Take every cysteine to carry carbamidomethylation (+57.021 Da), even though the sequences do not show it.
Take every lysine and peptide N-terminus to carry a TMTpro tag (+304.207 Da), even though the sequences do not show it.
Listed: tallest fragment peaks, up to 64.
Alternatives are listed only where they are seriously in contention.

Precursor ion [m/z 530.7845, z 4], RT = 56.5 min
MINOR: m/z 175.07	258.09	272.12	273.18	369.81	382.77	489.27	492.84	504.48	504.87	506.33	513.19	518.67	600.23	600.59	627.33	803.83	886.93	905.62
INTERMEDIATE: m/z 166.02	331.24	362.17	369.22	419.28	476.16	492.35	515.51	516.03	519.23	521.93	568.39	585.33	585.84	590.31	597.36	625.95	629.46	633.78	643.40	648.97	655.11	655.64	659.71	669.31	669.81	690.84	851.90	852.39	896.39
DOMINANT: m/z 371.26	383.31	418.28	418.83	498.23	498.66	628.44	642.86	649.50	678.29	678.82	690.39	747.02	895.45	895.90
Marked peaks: 175.07 y1+; 331.24 y2+; 371.26 y6++; 383.31 b4++; 418.28 b1+; 418.83 b5++; 498.23 y13+++; 515.51 b2+; 568.39 y15+++; 585.33 y10++; 590.31 b8++; 597.36 b14+++; 600.59 a3+; 625.95 b9++; 628.44 b3+; 629.46 b3+ iso1; 642.86 y11++; 649.50 b15+++; 669.31 y12-H2O++; 678.29 y12++; 690.39 b10++; 747.02 y13++; 851.90 y15++; 895.45 b14++
Call: LPLHADDLAEHSADRR - confident, 99%
Modified residues: only the fixed ones | Molecular formula: C84[13C]7H147N27[15N]2O29 | Theoretical neutral mass: 2119.1095 Da | Error: -0.3 ppm | Matched intensity: 67% | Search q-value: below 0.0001 | From protein: AAA ATPase forming ring-shaped complexes (arc, A0A291Q4L0) | Organism: Streptomyces formicae | Order not shown by the fragments: D7-L8, H11-D14

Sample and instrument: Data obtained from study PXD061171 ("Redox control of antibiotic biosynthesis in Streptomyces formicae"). The sample is from Streptomyces formicae. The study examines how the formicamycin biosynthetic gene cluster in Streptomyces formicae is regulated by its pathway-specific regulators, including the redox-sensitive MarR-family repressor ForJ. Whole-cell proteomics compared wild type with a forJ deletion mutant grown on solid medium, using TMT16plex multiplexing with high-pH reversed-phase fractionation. For digestion, trypsin was used. Acquisition details: instrument Orbitrap Eclipse, fragmentation CID. Fragment masses are of low resolution, good to about 0.5 m/z.